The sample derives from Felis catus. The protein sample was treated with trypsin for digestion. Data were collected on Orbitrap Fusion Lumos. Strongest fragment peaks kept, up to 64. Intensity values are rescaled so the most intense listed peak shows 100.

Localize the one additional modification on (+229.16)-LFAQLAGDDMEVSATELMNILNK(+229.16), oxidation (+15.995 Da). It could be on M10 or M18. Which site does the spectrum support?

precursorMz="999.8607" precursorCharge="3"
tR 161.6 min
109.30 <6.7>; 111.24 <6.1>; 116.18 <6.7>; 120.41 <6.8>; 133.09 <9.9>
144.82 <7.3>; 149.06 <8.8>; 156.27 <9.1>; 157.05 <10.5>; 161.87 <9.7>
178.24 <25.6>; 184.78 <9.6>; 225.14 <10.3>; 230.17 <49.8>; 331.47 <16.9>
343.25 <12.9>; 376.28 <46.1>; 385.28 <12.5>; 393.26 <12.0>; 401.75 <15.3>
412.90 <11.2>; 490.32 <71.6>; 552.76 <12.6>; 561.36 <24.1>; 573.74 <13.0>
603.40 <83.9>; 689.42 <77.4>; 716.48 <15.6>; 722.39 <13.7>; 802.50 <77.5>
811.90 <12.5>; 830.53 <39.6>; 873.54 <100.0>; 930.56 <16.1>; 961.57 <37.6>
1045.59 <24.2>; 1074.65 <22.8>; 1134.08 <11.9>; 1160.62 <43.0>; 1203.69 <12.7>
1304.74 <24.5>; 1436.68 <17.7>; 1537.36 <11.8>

The modification sits at M10, so the peptide is (+229.16)-LFAQLAGDDM(+15.99)EVSATELMNILNK(+229.16). A modification at M10 accounts for y6 at 961.57, y7 at 1074.65 and y9 at 1304.74, whereas one at M18 does not.

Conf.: high, 99%
Peak labels: 230.17 is whole tag; 343.25 is b1; 376.28 is y1; 490.32 is b2; 561.36 is b3; 603.40 is y3; 689.42 is b4; 716.48 is y4; 802.50 is b5; 830.53 is y5; 873.54 is b6; 930.56 is b7; 961.57 is y6; 1045.59 is b8; 1074.65 is y7; 1160.62 is b9; 1203.69 is y8; 1304.74 is y9; 1436.68 is b11